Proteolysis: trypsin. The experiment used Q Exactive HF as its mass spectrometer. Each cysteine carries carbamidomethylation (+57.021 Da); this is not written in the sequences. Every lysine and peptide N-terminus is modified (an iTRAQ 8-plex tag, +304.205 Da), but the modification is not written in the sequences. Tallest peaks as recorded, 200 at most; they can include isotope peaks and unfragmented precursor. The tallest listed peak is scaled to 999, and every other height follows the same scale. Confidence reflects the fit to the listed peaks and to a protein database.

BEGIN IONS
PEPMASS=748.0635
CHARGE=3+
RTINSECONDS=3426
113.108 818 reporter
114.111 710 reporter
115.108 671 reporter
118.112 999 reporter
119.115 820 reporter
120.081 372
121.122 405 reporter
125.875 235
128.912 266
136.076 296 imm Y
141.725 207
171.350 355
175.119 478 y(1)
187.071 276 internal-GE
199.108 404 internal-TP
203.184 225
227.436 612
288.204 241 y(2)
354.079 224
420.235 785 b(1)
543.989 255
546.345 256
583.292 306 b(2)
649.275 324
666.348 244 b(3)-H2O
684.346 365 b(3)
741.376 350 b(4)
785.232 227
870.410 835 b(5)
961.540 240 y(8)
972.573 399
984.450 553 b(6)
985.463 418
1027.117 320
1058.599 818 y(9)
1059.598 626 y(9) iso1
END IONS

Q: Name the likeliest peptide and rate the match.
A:
1. DYTGENVTPENFLAVLR - 90%

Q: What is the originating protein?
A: Legumain (LGMN, A0A452FXU3), residues 102 to 118 (not unique: other genes encoding it, 3).

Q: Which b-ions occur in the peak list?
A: b1, b2, b3, b4, b5 and b6.